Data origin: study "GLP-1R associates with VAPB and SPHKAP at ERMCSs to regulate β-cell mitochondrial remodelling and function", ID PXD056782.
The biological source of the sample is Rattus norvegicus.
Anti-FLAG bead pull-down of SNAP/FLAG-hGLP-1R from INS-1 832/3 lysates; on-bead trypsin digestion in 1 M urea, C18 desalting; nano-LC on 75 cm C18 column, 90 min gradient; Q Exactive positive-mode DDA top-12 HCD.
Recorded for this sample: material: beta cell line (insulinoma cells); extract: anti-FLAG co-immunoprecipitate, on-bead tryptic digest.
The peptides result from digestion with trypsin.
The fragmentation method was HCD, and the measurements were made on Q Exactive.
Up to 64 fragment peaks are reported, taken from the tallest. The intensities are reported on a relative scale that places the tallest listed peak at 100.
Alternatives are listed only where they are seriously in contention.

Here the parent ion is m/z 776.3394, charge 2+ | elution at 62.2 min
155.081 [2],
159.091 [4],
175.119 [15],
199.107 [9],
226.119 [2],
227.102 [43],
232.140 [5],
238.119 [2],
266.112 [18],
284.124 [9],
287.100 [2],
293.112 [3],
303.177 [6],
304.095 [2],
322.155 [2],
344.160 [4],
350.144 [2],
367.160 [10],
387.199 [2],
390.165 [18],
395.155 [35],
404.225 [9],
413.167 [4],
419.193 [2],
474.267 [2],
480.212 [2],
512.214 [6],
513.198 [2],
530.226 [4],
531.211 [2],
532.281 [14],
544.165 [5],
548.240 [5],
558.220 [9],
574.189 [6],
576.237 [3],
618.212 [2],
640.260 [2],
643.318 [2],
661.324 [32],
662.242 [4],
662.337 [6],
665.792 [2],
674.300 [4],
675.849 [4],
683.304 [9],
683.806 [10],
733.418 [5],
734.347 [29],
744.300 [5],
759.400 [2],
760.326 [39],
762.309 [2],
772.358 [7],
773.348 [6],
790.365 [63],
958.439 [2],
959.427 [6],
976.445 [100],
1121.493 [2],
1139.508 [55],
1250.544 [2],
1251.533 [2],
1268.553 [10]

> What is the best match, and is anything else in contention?
EGPEYWEEQTQR (0.99)

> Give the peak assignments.
y1: 175.119
y2: 303.177
y3: 404.225
y4: 532.281
y5: 661.324
y6: 790.365
y7: 976.445
y8: 1139.508
y9: 1268.553
y10++: 683.304
b3: 284.124
b4: 413.167
b6: 762.309
y3-NH3: 387.199
y5-H2O: 643.318
y6-H2O: 772.358
y7-H2O: 958.439
y7-NH3: 959.427
y7-NH3++: 480.212
y8-H2O: 1121.493
y9-H2O: 1250.544
y9-NH3: 1251.533
y10-H2O++: 674.300
b3-H2O: 266.112
b4-H2O: 395.155
b5-H2O: 558.220
b6-H2O: 744.300
int(GP): 155.081
int(PE-CO): 199.107
int(PE): 227.102
int(EY): 293.112
int(PEY): 390.165
imm. W: 159.091
y10++ 13C: 683.806

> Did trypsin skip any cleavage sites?
It has none.